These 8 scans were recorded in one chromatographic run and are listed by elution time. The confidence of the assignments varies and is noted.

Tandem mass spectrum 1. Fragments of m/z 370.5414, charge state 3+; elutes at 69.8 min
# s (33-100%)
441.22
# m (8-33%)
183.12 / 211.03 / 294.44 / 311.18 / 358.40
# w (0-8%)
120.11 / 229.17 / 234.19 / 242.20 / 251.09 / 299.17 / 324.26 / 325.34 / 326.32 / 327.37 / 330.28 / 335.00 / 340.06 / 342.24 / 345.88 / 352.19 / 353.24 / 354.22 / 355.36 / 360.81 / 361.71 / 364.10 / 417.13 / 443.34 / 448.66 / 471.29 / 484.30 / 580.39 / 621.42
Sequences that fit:
  EVFIHLTDK[Label:13C(6)15N(2)] - 0.70
What each peak is: 441.22 -> y7++, 294.44 -> y7+++, 311.18 -> y5++, 211.03 -> b2-H2O+, 484.30 -> y4+, 471.29 -> b4-H2O+

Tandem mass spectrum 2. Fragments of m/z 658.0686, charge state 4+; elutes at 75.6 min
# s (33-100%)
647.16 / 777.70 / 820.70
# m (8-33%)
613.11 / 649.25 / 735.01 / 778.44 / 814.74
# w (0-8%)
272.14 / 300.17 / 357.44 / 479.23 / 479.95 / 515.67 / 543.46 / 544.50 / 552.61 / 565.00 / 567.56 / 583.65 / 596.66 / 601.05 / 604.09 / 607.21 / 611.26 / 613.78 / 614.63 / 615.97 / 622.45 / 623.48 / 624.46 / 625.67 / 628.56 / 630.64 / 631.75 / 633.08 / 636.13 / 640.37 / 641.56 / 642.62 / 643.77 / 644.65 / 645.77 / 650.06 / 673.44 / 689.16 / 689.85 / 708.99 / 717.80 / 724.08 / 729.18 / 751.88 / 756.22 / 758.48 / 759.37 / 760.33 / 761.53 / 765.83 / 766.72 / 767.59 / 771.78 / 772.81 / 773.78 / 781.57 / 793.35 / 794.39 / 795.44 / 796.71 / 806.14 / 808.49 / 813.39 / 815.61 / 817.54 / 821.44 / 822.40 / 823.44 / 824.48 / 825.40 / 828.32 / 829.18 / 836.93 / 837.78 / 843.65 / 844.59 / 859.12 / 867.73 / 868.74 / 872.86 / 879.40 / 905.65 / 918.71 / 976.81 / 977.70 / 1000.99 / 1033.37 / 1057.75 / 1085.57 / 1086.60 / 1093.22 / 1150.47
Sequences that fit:
  [Carbamidomethyl]-LEGAHLDYEKENSEHFNVEIAK - 0.60
  LEGAH[Carbamidomethyl]LDYEKENSEHFNVEIAK - 0.10
What each peak is under the best match: 777.70 -> y20+++, 647.16 -> b16-H2O+++, 820.70 -> y7+ or y21+++, 814.74 -> y21-H2O+++ or y21-NH3+++, 735.01 -> y18+++, 613.11 -> y15+++, 793.35 -> b7+, 272.14 -> a2+, 673.44 -> y6+, 708.99 -> y12++, 300.17 -> b2+

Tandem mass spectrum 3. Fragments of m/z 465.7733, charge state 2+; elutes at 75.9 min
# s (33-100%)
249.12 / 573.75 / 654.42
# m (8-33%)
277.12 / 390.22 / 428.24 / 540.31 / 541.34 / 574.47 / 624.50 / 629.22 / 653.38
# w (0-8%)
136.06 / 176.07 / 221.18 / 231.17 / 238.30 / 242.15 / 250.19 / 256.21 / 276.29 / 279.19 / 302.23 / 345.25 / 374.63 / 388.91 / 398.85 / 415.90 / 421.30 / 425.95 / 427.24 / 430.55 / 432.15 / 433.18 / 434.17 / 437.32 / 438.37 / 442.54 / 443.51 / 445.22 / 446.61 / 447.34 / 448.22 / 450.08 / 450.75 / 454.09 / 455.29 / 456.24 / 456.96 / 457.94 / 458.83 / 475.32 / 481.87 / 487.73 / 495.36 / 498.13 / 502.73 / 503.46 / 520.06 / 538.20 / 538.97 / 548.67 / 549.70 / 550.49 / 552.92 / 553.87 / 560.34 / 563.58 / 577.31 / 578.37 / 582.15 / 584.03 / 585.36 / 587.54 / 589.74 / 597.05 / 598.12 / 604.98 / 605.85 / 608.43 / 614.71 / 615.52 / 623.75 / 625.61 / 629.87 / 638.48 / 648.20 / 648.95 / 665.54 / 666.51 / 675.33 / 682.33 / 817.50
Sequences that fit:
  LYLIGDTK[Label:13C(6)15N(2)] - 0.99
Modifications: a heavy SILAC label on K8 | Elemental formula: C37[13C]6H71N7[15N]2O13 | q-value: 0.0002
What each peak is: 654.42 -> y6+, 249.12 -> a2+, 277.12 -> b2+, 541.34 -> y5+, 390.22 -> b3+, 428.24 -> y4+, 675.33 -> b6+, 503.46 -> b4+, 256.21 -> y2+, 817.50 -> y7+, 136.06 -> imm(Y), 475.32 -> a4+

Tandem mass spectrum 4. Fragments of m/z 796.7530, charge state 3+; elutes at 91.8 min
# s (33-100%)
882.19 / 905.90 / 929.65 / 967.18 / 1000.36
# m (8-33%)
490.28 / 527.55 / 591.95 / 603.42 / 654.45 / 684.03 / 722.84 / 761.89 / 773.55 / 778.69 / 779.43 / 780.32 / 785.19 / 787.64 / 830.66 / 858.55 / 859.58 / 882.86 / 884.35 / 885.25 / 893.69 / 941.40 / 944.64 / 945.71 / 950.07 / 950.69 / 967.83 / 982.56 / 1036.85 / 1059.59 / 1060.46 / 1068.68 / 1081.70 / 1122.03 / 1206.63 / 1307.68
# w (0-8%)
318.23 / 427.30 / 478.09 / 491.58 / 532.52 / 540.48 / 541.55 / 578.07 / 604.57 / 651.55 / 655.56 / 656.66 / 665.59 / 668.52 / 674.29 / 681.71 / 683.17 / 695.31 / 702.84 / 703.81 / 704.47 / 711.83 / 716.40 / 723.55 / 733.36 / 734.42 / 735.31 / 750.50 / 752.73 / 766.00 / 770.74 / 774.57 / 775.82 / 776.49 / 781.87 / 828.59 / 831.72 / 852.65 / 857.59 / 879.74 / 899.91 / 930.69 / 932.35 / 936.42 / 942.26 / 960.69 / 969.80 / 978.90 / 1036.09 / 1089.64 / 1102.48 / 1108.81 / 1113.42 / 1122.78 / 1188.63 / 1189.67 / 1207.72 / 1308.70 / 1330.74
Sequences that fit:
  [Carbamidomethyl]-KLKPEDTIVTFDNGGIIGDGNK - 0.75
  K[Carbamidomethyl]LKPEDTIVTFDNGGIIGDGNK - 0.05
What each peak is under the best match: 603.42 -> y6+, 893.69 -> b16++, 1059.59 -> y11+, 950.07 -> b17++, 780.32 -> b13++, 490.28 -> y5+, 722.84 -> b12++, 944.64 -> y10+, 982.56 -> b8+, 830.66 -> y9+, 1206.63 -> y12+, 773.55 -> y8+, 1081.70 -> b9+, 1060.46 -> y11+ 13C, 1122.03 -> b21++, 591.95 -> b10++, 1307.68 -> y13+, 654.45 -> y13++, 665.59 -> b11++, 716.40 -> y7+, 318.23 -> y3+, 604.57 -> y6+ 13C, 1036.09 -> b19++, 774.57 -> y8+ 13C, 427.30 -> b3+, 1207.72 -> y12+ 13C, 831.72 -> y9+ 13C, 750.50 -> b6-H2O+, 1308.70 -> y13+ 13C

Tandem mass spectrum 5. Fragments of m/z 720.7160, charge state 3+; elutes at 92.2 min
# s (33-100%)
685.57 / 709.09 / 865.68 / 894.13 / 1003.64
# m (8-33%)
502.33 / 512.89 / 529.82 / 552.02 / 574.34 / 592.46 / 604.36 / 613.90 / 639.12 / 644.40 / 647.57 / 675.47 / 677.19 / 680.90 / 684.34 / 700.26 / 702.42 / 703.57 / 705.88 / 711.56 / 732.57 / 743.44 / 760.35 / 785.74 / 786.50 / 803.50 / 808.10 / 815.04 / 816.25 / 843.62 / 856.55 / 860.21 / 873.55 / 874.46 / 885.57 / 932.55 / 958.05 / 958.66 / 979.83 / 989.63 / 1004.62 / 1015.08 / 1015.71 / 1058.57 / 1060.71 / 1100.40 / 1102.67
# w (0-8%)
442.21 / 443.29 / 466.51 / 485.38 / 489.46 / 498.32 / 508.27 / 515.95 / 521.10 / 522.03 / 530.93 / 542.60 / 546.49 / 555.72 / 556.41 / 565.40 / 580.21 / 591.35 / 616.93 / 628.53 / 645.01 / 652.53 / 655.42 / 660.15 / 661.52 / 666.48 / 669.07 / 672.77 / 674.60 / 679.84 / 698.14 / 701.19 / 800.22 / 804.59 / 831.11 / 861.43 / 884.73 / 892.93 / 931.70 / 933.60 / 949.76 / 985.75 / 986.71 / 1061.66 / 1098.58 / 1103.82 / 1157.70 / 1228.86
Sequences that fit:
  MNK[Carbamidomethyl]TDLINAVAEQADLTKK - 0.30
  [Carbamidomethyl]-MNKTDLINAVAEQADLTKK - 0.25
  MNKTD[Carbamidomethyl]LINAVAEQADLTKK - 0.20
What each peak is under the best match: 865.68 -> y16++, 1003.64 -> y9+, 958.05 -> y17++, 639.12 -> y17+++, 815.04 -> y15++, 803.50 -> y7+, 502.33 -> y9++, 1004.62 -> y9+ 13C, 529.82 -> b9++, 675.47 -> y6+, 1102.67 -> y10+, 932.55 -> y8+, 786.50 -> y7-NH3+, 644.40 -> y12++, 552.02 -> y10++, 743.44 -> b13++ or b6-NH3+, 604.36 -> y5+, 760.35 -> b6+, 873.55 -> b7+, 1015.08 -> y18++, 856.55 -> y16-H2O++ or b7-NH3+, 1058.57 -> b9+, 489.46 -> y4+, 933.60 -> y8+ 13C, 804.59 -> y7+ 13C, 1157.70 -> b10+, 1103.82 -> y10+ 13C

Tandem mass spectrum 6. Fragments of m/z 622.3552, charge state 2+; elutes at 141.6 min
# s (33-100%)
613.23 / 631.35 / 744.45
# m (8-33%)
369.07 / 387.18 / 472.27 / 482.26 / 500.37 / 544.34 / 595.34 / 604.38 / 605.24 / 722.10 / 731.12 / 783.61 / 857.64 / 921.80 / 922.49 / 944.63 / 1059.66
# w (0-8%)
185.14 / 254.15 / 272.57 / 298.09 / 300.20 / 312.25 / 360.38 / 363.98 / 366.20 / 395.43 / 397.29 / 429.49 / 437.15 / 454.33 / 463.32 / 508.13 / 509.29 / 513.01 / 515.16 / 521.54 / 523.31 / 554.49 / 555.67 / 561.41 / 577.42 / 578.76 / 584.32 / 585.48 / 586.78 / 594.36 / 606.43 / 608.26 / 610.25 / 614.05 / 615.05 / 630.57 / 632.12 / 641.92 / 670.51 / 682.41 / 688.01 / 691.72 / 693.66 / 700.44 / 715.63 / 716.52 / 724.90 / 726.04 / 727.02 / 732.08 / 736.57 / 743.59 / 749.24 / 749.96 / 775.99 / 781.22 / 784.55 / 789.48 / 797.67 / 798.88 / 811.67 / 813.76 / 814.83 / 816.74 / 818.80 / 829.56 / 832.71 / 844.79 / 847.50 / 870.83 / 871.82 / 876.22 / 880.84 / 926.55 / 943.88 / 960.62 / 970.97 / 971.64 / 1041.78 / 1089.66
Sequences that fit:
  ALDSILSFLEK[Label:13C(6)15N(2)] - 0.99
Modifications: a heavy SILAC label on K11 | Elemental formula: C51[13C]6H94N10[15N]2O18 | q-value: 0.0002
What each peak is: 744.45 -> y6+, 631.35 -> y5+, 1059.66 -> y9+, 500.37 -> b5+, 544.34 -> y4+, 482.26 -> b5-H2O+, 944.63 -> y8+, 472.27 -> a5+, 857.64 -> y7+, 595.34 -> b6-H2O+, 369.07 -> b4-H2O+, 387.18 -> b4+, 300.20 -> b3+, 1089.66 -> b10+, 960.62 -> b9+, 682.41 -> b7-H2O+, 397.29 -> y3+, 847.50 -> b8+, 700.44 -> b7+, 829.56 -> b8-H2O+, 926.55 -> y8-H2O+, 185.14 -> b2+

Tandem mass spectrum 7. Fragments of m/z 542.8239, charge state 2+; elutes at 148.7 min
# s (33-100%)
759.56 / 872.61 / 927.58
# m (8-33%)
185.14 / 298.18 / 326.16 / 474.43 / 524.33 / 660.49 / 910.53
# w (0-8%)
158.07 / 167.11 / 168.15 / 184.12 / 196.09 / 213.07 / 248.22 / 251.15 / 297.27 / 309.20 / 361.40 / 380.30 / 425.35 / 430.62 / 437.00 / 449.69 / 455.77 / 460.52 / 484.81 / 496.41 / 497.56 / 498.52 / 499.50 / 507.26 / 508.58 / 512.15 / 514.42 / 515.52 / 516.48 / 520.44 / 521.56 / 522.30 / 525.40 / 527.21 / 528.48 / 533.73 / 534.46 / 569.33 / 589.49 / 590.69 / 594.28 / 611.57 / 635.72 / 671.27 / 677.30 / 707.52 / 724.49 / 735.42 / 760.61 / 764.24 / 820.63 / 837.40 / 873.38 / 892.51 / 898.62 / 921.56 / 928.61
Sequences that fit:
  [Delta:H(2)C(2)]-WLVADLLTK - 0.65
What each peak is: 759.56 -> y7+, 872.61 -> y8+, 660.49 -> y6+, 326.16 -> b2+, 298.18 -> a2+, 910.53 -> a8+, 474.43 -> y4+, 185.14 -> a1+, 425.35 -> b3+, 589.49 -> y5+, 309.20 -> b2-NH3+, 248.22 -> y2+, 437.00 -> y8++, 213.07 -> b1+, 361.40 -> y3+, 760.61 -> y7+ 13C, 590.69 -> y5+ 13C

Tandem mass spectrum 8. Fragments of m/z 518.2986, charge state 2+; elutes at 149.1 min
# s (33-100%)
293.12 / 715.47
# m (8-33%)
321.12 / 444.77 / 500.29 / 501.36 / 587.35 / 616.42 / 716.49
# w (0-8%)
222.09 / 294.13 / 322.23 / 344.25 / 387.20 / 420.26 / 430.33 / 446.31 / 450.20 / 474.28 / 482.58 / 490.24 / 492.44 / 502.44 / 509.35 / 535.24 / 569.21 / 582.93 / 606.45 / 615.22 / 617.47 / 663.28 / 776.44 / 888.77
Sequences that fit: not identified

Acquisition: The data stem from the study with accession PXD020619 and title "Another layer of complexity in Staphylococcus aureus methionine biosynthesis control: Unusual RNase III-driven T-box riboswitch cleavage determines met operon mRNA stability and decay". Material from Staphylococcus aureus subsp. aureus str. Newman was analysed. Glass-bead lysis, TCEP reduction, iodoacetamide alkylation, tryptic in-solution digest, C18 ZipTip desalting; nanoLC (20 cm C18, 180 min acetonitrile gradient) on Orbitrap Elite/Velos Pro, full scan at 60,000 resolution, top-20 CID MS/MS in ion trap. The proteins were cleaved with trypsin. The spectra were recorded with CID fragmentation. Fragments were measured at unit resolution, so match them within 0.5 m/z.